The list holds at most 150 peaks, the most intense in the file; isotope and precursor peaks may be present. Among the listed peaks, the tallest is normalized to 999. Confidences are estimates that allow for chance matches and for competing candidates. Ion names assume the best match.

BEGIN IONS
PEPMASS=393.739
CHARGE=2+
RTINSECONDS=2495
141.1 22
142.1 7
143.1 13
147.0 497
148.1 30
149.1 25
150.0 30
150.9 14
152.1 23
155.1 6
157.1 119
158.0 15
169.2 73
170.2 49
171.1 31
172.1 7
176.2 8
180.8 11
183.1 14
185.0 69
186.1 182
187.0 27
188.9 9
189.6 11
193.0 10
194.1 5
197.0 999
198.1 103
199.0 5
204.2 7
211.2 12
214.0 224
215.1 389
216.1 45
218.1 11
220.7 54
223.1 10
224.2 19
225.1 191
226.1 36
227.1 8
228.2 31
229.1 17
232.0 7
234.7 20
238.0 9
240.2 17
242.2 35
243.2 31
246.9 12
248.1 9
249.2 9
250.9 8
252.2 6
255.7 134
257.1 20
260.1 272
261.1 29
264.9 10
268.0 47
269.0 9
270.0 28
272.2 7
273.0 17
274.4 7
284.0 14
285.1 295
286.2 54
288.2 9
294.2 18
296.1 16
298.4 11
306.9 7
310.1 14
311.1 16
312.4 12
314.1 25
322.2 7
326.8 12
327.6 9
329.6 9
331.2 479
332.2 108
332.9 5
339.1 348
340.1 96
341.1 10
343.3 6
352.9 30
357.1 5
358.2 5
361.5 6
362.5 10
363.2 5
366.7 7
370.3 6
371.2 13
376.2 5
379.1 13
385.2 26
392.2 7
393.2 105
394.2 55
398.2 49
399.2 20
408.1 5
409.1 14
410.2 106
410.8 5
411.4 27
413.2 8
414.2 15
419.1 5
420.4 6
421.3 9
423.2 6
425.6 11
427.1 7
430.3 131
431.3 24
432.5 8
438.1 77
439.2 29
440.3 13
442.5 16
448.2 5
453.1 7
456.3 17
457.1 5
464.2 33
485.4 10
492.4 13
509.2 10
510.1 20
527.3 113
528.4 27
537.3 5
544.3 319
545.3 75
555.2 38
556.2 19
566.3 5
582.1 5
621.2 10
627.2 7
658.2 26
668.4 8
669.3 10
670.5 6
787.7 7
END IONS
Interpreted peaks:
* 147.0 = y(1)
* 214.0 = a(2)
* 225.1 = b(2)-NH3
* 260.1 = y(2)
* 331.2 = y(3)
* 339.1 = b(3)-H2O
* 430.3 = y(4)
* 431.3 = y(4)+i
* 438.1 = b(4)-H2O
* 510.1 = b(5)-NH3
* 527.3 = b(5)
* 528.4 = b(5)+i
Proposed peptide: QIDVAIK (99%)
Modifications: none
Elemental formula: C35H63N9O11
Calculated monoisotopic mass: 785.4647 Da
Intensity explained: 32%
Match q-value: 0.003
Measured neutral mass: 785.463 Da

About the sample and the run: The proteins underwent trypsin digestion. Instrument = Orbitrap Fusion; fragmentation = HCD. Fragment m/z values are accurate only to about 0.5.